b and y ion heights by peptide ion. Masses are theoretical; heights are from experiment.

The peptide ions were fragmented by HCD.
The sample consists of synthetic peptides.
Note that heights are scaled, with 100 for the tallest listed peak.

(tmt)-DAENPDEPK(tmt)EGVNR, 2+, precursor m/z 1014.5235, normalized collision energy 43
[175.119:32] (y1); [289.162:6] (y2); [345.197:100] (b1); [416.234:40] (b2); [445.252:63] (y4);
[514.806:16] (y7²⁺); [545.277:64] (b3); [574.294:7] (y5); [579.327:12] (y8²⁺); [659.320:61] (b4);
[685.367:9] (y10²⁺); [871.399:41] (b6); [931.552:6] (y6); [1000.442:11] (b7); [1028.605:56] (y7);
[1157.648:36] (y8)

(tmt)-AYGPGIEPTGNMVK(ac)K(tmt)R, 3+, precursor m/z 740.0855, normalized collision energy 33
[175.119:30] (y1); [301.207:61] (b1); [401.279:3] (y4²⁺); [464.271:38] (b2); [466.799:4] (y5²⁺);
[521.292:39] (b3); [532.377:4] (y2); [552.331:10] (y7²⁺); [651.382:100] (y9²⁺); [675.366:38] (b5);
[702.482:5] (y3); [715.903:15] (y10²⁺); [772.445:8] (y11²⁺); [788.450:27] (b6); [800.956:4] (y12²⁺);
[849.482:23] (y13²⁺); [877.993:24] (y14²⁺); [917.493:53] (b7); [959.525:15] (y15²⁺); [1022.569:12] (b15²⁺);
[1204.703:5] (y8); [1301.756:16] (y9)

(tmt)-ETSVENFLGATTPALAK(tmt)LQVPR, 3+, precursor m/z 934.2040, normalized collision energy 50
[175.119:20] (y1); [186.124:1] (y3²⁺); [272.172:24] (y2); [359.213:49] (b1); [371.240:5] (y3);
[460.260:39] (b2); [547.292:100] (b3); [612.383:8] (y5); [646.361:73] (b4); [775.404:100] (b5);
[889.446:99] (b6); [969.641:3] (y6); [1036.515:16] (b7); [1040.678:7] (y7); [1149.599:3] (b8);
[1206.620:3] (b9); [1224.799:3] (y9); [1321.852:13] (y10); [1652.006:2] (y14)

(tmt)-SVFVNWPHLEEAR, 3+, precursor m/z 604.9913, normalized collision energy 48
[175.119:27] (y1); [246.156:38] (y2); [317.202:42] (b1); [375.199:12] (y3); [377.696:7] (y6²⁺);
[416.271:80] (b2); [426.222:1] (y7²⁺); [504.241:15] (y4); [563.339:100] (b3); [617.325:29] (y5);
[662.407:32] (b4); [754.384:13] (y6); [776.450:31] (b5); [851.437:18] (y7); [962.530:1] (b6)